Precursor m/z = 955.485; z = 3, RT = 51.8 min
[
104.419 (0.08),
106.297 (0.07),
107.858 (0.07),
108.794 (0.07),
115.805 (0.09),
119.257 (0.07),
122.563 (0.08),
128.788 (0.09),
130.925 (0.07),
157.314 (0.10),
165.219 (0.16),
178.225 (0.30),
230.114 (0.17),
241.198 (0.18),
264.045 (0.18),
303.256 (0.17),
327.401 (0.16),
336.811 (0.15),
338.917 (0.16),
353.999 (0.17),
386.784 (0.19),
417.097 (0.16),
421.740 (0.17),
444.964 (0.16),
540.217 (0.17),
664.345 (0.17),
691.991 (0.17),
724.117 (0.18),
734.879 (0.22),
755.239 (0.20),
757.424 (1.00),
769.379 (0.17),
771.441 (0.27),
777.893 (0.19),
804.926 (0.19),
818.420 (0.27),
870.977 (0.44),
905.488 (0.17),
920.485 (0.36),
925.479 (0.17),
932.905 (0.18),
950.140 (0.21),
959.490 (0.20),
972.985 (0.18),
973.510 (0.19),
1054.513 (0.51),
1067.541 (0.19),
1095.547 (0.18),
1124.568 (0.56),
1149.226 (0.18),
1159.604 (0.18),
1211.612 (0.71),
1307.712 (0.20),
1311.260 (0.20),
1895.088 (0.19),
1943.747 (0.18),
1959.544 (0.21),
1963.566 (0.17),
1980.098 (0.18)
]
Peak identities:
m/z 230.114: b2
m/z 757.424: y7
m/z 769.379: b13-NH3²⁺
m/z 777.893: b13²⁺
m/z 818.420: b14-H2O²⁺
m/z 920.485: y8
m/z 972.985: b17²⁺
m/z 1054.513: b18²⁺
m/z 1067.541: y9
m/z 1095.547: b9
m/z 1124.568: y10
m/z 1211.612: y11
m/z 1307.712: b11
Proposed sequence: TQPLQHYNLLVC[Carbamidomethyl]SVSGFYPGSIEVR
Chance of being right: 90%
PTMs: carbamidomethylation on C12
Order not fixed by the main ion series: T1-Q2, P3-L9, L10-V11, C12-S13, P19-R25

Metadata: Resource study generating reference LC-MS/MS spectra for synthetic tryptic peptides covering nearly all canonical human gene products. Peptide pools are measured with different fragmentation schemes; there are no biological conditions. Experimental condition: run type: standard. The spectra were recorded with HCD fragmentation. Origin: chemical peptide synthesis.